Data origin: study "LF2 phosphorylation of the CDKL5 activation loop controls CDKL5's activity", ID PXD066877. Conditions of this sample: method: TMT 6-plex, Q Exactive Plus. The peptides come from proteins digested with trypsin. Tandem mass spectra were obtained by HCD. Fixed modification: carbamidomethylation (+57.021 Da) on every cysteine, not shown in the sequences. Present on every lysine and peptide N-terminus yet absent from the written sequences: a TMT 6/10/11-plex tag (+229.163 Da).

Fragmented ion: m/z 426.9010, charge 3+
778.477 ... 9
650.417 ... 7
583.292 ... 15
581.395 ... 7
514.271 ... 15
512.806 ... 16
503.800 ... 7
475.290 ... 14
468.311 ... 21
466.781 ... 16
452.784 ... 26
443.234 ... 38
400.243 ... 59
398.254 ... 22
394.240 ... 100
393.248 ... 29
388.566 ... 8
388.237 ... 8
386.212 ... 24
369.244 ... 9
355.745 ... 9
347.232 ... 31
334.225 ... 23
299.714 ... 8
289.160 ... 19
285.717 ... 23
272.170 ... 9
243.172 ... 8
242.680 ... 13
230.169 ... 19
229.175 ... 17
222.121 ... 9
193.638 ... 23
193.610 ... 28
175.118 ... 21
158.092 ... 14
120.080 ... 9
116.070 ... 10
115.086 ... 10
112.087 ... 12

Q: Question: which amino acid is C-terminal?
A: Arginine (R)

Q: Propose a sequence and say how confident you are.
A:
  RVLS(+79.97)AGPGGR | confident, 99%

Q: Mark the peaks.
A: y1 +R (175.118); y3 +GG (289.160); y4 +P (386.212); y4^2+ (193.610); y5 +G (443.234); y5^2+ (222.121); y6 +A (514.271); b1^2+ +R (193.638); b2^2+ +V (243.172); b3^2+ +L (299.714); y1-NH3 (158.092); y7-H3PO4 (583.292); b2-NH3 (468.311); b3-NH3 (581.395); b4-H3PO4^2+ (334.225); b6-H3PO4^2+ (398.254); b8-H3PO4^2+ (475.290); b9-H3PO4^2+ (503.800); p-H3PO4^3+ (394.240); immonium R-NH3 (112.087); cleaved tag (230.169)

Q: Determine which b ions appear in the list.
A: b1, b2 and b3.

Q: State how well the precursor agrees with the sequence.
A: Compared with the calculated m/z (426.9009), the error amounts to +0.3 ppm.

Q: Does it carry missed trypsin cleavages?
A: The sequence shows 1: after R1.

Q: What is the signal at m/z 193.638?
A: The peak at m/z 193.638 comes from b1^2+, that is, the first residue (R), charge 2+.